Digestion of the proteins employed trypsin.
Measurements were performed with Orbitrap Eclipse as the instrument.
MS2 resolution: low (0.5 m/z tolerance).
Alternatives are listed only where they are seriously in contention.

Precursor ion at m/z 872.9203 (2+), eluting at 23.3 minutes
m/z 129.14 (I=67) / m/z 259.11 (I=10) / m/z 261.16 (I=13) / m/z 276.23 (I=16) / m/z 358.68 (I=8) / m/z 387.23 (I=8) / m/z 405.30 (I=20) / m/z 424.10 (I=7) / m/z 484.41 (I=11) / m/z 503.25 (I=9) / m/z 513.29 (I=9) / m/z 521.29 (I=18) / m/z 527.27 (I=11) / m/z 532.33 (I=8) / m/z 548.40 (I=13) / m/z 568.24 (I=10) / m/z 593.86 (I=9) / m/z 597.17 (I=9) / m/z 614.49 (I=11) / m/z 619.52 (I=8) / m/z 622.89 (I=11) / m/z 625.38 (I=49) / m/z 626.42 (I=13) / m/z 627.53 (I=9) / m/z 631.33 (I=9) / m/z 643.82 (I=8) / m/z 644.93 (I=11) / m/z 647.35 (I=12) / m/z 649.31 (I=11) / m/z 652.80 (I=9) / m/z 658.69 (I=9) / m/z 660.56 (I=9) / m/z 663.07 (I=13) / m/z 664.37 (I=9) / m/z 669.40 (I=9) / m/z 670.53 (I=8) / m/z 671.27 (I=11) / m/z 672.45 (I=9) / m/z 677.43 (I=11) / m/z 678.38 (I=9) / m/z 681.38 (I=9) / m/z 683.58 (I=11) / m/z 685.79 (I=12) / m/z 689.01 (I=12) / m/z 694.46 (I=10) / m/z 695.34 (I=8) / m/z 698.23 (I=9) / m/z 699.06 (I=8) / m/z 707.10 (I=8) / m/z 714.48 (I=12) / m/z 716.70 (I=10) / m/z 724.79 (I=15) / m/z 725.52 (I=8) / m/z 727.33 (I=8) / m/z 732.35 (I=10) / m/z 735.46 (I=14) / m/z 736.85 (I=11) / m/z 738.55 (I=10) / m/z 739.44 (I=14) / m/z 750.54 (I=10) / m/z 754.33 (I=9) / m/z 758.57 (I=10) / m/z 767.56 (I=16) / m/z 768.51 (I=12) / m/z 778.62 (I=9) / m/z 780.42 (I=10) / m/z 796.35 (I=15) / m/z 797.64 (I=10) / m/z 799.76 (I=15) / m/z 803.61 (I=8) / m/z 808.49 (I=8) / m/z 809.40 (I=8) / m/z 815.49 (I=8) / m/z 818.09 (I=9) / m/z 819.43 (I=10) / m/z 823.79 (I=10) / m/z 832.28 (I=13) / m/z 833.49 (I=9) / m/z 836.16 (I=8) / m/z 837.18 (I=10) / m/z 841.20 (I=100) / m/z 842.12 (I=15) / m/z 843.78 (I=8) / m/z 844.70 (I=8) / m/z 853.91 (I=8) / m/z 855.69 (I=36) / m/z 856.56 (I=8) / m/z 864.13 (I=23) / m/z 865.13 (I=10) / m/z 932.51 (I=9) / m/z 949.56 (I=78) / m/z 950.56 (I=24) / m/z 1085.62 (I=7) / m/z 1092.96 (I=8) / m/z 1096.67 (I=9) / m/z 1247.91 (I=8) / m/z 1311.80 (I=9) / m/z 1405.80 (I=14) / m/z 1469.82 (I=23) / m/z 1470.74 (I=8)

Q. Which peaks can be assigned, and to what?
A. 261.16: y2 +NK, 405.30: y4 +GS, 568.24: y5 +Y, 625.38: y6 +G, 738.55: y7 +I, 949.56: y9 +PN, 1096.67: y10 +M(+15.99), 1311.80: y12 +NT, 707.10: y13^2+ +T, 1469.82: y14 +G, 735.46: y14^2+, 276.23: b2 +FK, 548.40: b5 +GTN, 649.31: b6 +T, 796.35: b7 +M(+15.99), 129.14: y1-H2O, 387.23: y4-H2O, 932.51: y9-NH3, 631.33: b6-H2O, 864.13: precursor-H2O^2+, 626.42: y6 iso1, 950.56: y9 iso1, 1470.74: y14 iso1

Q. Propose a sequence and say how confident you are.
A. FKGTNTM(+15.99)PNIGYGSNK - almost certain

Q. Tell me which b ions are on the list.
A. b2, b5, b6 and b7.